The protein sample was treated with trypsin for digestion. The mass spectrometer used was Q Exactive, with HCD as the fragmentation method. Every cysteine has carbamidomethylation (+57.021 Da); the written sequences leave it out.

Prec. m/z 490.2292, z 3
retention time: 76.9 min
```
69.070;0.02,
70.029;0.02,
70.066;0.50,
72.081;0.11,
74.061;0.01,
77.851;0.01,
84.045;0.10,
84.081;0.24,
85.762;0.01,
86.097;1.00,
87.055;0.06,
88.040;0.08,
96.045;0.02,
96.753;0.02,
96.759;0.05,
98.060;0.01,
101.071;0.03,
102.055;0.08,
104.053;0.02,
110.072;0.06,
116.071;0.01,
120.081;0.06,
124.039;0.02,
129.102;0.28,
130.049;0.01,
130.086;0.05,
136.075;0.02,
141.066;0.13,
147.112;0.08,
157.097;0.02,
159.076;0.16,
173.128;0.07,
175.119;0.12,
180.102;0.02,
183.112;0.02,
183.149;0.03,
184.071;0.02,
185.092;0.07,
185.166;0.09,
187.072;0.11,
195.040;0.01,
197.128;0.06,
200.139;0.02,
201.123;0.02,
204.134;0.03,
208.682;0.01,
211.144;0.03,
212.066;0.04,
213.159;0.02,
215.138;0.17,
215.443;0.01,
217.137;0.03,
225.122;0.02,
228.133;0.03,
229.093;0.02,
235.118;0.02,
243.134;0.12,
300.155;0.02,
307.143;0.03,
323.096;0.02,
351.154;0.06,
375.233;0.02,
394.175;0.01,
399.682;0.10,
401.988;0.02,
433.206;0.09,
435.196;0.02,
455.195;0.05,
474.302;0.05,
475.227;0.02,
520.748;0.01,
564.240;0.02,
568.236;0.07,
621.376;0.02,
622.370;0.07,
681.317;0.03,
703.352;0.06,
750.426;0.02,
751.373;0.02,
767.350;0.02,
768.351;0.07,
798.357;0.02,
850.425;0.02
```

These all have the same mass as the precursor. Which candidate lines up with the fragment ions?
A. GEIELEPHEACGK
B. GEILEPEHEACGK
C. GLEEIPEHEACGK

A

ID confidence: confident, 99%
Annotation:
147.112  y1
74.061  y1^2
204.134  y2
435.196  y4
564.240  y5
351.154  y6^2
798.357  y7
399.682  y7^2
520.748  y9^2
187.072  b2
300.155  b3
129.102  y1-H2O
130.086  y1-NH3
455.195  y8-H2O^2
159.076  a2
215.138  int(EI-CO)
225.122  int(EI-H2O)
235.118  int(PH)
243.134  int(EI)
70.066  immonium P
84.045  immonium E-H2O
84.081  immonium K-NH3
86.097  immonium L/I
102.055  immonium E
110.072  immonium H